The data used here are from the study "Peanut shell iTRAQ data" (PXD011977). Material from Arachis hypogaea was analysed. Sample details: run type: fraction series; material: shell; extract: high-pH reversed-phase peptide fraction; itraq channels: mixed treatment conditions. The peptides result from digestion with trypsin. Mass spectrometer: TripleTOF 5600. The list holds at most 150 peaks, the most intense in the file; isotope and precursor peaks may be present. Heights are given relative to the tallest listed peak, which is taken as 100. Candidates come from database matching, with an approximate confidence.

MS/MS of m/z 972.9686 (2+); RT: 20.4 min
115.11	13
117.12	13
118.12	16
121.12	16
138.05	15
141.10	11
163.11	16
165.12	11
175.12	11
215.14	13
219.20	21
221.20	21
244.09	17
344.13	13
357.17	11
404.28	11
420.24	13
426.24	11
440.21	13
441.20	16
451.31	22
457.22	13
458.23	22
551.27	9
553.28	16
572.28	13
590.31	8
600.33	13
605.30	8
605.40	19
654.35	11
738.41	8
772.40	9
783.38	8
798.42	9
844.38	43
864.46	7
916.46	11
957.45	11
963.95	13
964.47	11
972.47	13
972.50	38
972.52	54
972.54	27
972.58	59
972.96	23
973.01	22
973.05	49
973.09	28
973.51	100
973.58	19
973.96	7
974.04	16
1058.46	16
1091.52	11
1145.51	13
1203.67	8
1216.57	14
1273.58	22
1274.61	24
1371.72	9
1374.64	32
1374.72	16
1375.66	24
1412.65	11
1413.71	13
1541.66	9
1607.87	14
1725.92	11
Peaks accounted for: 844.38 [y(7)], 1374.64 [y(13)], 458.23 [b(4)], 1273.58 [y(12)], 244.09 [b(2)], 118.12 [tag reporter], 441.20 [b(4)-NH3], 1216.57 [y(11)], 115.11 [tag reporter], 117.12 [tag reporter], 440.21 [b(4)-H2O], 963.95 [prec-H2O++], 964.47 [prec-NH3++], 175.12 [y(1)], 357.17 [b(3)], 957.45 [y(8)], 654.35 [b(6)-H2O], 783.38 [b(8)-NH3]
Best candidate: QDITITGASTLPNDEVDR 0.90
Mods: none
Elemental formula: C80H133N23O33
Calculated mass: 1943.9436 Da
Error: -10.8 ppm
Matched intensity: 23%
Cleavages seen: 9 of 17
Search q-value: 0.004
Measured neutral mass: 1943.923 Da
Stretches of unproven order: Q1-D2, A8-T10, P12-D17